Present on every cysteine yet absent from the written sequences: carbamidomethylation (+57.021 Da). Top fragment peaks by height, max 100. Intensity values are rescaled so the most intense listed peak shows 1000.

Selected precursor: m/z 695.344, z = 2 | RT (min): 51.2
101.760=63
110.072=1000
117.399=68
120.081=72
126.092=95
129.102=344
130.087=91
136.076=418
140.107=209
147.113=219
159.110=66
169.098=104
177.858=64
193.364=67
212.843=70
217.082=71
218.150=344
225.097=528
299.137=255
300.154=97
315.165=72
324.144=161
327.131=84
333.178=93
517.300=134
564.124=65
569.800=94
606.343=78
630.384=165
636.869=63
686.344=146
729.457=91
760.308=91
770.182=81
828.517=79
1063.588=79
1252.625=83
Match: HSFCEVLK[+56.0262]DAK
Probability correct: 0.90
Protein: NADH-ubiquinone oxidoreductase 75 kDa subunit, mitochondrial (Ndufs1, Q91VD9)
Location: 460-470
Organism: Mus musculus
Observed mass: 1388.673 Da
Annotated peaks: [(147.11, "y1+"), (218.15, "y2+"), (333.18, "y3+"), (517.30, "y4+"), (630.38, "y5+"), (729.46, "y6+"), (1252.63, "y10+"), (225.10, "b2+"), (760.31, "b6+"), (129.10, "y1-H2O+"), (130.09, "y1-NH3+"), (315.17, "y3-H2O+"), (686.34, "precursor-H2O++"), (300.15, "internal K[+56.0262]D"), (110.07, "Imm-H"), (120.08, "Imm-F")]

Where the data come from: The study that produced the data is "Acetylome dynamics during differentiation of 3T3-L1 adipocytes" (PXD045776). organism=Mus musculus. Sample details: strain: 3T3-L1; material: differentiating adipocyte cells; extract: acetyl-lysine peptide immunoaffinity enrichment. The proteins underwent trypsin digestion. These spectra were measured on Q Exactive HF.